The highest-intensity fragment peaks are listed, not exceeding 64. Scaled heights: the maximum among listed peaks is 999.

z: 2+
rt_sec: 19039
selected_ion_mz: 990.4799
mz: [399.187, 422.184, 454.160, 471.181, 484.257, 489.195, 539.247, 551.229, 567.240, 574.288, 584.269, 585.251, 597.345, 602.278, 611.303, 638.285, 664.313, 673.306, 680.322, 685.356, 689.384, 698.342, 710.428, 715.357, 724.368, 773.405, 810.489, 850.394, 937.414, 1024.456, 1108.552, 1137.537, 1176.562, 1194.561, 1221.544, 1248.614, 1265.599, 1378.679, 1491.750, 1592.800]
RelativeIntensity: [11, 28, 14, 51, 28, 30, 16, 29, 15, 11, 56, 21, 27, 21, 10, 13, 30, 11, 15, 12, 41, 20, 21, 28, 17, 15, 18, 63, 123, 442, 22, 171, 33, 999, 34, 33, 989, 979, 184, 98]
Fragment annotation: y3 at 422.184, y4 at 551.229, y5 at 664.313, y6 at 850.394, y7 at 937.414, y8 at 1024.456, y9 at 1137.537, y10 at 1194.561, y11 at 1265.599, y12 at 1378.679, y13 at 1491.750, y14 at 1592.800, b5 at 489.195, b6 at 602.278, b7 at 715.357, y10-H2O at 1176.562, b5-H2O at 471.181, b6-H2O at 584.269, b6-NH3 at 585.251, b7-NH3 at 698.342, a6 at 574.288
ID: NASDTILAGISSWIEC[Carbamidomethyl]SR (secure, 99%)
Modified residues: carbamidomethylation on C16
Calculated monoisotopic mass: 1978.9418 Da
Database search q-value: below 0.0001
Measured neutral mass: 1978.945 Da
Order not fixed by the main ion series: N1-D4, C16-R18

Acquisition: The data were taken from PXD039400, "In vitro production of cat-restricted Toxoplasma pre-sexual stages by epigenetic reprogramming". The study's record names Homo sapiens and Toxoplasma gondii RH. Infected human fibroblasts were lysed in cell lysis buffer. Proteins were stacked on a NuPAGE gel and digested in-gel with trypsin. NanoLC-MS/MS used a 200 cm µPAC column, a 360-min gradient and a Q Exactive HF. Experimental condition: strain: RH AP2XII-1 mAID / AP2XI-2 mAID; material: infected human foreskin fibroblast cells; genotype: AP2XII-1 and AP2XI-2 conditional double knockdown (auxin-inducible degron); treatment: indole-3-acetic acid (AP2 depletion); time: 48 h; medium: DMEM with 10% fetal bovine serum. Digested with trypsin. Recorded on Q Exactive HF.